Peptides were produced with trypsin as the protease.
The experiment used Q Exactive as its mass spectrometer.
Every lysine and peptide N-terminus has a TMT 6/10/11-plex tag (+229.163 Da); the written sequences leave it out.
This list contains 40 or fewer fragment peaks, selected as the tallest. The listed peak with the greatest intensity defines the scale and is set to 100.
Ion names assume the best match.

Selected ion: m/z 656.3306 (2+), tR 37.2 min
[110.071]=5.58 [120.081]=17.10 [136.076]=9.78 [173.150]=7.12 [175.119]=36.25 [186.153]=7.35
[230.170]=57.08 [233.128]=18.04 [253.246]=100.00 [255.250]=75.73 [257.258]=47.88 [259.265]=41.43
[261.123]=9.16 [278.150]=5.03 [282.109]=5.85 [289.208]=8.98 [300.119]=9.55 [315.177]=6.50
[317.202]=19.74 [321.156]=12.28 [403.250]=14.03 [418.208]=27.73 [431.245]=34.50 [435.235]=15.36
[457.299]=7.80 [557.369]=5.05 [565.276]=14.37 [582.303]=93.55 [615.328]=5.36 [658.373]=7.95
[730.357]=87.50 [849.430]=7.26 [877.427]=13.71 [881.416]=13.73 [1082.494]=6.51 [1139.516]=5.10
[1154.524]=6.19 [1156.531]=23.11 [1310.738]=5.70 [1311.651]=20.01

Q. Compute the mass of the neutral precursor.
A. 1310.647 Da, calculated as (m/z − 1.00728) × 2.

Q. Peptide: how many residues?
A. Number of residues: 9.

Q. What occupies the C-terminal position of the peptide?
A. R (arginine).

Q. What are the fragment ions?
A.
mz,ion
582.303,y4+
730.357,b5+
230.170,intact tag
175.119,y1+
431.245,b2+
418.208,y3-NH3+
1311.651,parent+
317.202,b1+
233.128,internal PY-CO
120.081,imm F
435.235,y3+
565.276,y4-NH3+
403.250,a2+
881.416,y7+
877.427,b6+
321.156,y2-NH3+
136.076,imm Y
300.119,internal PSD
261.123,internal PY
289.208,a1+
849.430,a6+
282.109,internal PSD-H2O
615.328,b4+

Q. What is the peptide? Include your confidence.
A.
1) SNPSDFPYR (confidence 0.99)

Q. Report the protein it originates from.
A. Alpha-dioxygenase PIOX (alphaDOX1, Q5GQ66, Pisum sativum), residues 88 to 96 (shared; other genes: 1).

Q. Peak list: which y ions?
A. y1, y3, y4 and y7.

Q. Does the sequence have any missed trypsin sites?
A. Count: 0.

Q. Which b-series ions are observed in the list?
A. b1, b2, b4, b5 and b6.